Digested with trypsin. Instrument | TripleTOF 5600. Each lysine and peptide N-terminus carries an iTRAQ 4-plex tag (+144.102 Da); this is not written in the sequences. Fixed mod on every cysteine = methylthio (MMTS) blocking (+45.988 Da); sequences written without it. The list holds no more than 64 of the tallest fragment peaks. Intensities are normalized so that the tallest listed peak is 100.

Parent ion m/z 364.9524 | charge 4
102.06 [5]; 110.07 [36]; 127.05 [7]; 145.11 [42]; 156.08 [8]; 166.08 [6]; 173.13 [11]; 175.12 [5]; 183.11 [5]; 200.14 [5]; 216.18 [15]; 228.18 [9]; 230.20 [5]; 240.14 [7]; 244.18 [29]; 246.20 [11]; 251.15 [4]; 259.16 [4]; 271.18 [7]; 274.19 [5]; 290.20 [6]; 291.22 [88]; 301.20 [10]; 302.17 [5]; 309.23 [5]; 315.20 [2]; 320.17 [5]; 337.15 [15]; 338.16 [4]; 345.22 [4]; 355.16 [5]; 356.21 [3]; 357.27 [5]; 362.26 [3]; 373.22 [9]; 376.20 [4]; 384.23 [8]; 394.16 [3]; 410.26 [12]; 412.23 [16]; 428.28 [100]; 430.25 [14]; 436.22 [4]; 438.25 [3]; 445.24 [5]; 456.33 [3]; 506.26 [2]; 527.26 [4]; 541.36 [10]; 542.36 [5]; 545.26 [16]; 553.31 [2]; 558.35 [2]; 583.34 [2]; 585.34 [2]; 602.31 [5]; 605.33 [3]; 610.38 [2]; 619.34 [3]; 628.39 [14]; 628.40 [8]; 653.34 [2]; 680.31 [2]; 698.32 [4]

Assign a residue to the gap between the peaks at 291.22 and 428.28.
The gap comes to 137.06. The residue that fits is histidine (H), residue mass 137.06.

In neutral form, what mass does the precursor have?
Using (m/z − 1.00728) × 4, the mass is 1455.780 Da.

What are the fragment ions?
110.07 [imm(H)] | 145.11 [whole tag] | 216.18 [a1] | 244.18 [b1] | 251.15 [internal-IH] | 271.18 [y3(2+)] | 274.19 [y1-NH3] | 291.22 [y1] | 345.22 [a2] | 373.22 [b2] | 412.23 [b3-H2O] | 428.28 [y2] | 430.25 [b3] | 527.26 [b4-H2O] | 541.36 [y3] | 545.26 [b4] | 610.38 [y4-H2O] | 628.39 [y4] | 698.32 [b6-H2O]

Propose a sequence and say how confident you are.
VEGDGNISIHK (prob. 99%)

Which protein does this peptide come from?
CoB--CoM heterodisulfide reductase iron-sulfur subunit A family protein (DN052_09120, A0A2W1KMS7), residues 69 to 79.

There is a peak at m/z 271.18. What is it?
Peak m/z 271.18 -> y3(2+): the last 3 residues (IHK), charge 2+.

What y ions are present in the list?
y1, y2, y3 and y4.